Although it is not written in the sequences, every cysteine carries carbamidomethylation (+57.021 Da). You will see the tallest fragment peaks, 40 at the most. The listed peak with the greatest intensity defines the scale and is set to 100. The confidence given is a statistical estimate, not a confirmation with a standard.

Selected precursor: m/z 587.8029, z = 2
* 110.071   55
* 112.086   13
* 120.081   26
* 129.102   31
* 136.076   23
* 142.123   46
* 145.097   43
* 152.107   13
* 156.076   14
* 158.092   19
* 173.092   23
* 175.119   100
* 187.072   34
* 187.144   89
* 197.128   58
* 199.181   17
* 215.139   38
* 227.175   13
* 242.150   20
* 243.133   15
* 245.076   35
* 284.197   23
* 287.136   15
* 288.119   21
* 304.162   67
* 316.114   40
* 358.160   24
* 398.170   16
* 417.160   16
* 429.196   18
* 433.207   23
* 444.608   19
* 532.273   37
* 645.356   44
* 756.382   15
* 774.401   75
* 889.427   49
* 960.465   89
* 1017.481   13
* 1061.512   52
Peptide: ITADELVEER (firm)
Calculated monoisotopic mass: 1173.5877 Da
Precursor mass error: +3.0 ppm
Matched intensity: 75%
Bonds covered: 9 of 9
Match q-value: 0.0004
From protein: Malate dehydrogenase, cytoplasmic (CSKR_111940, Q5DM86)
Neutral mass: 1173.591 Da
Residues whose order the peaks leave open: none
Explained peaks:
Imm-R-NH3 112.086
int(TA-CO) 145.097
y(1)-NH3 158.092
int(TA) 173.092
y(1) 175.119
int(AD) 187.072
a(2) 187.144
b(2)-H2O 197.128
b(2) 215.139
int(EL) 243.133
int(DE) 245.076
y(2)-NH3 287.136
int(TAD) 288.119
y(2) 304.162
int(ADE) 316.114
int(DEL) 358.160
int(TADE) 417.160
int(ADEL) 429.196
y(3) 433.207
y(4) 532.273
y(5) 645.356
y(6) 774.401
y(7) 889.427
y(8) 960.465
y(9) 1061.512

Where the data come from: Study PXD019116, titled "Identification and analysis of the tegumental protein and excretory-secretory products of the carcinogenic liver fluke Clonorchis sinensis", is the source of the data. Species in the dataset: Rattus norvegicus and Clonorchis sinensis. Sample conditions: time: adult stage. enzyme=trypsin. The data come from LTQ Orbitrap Elite.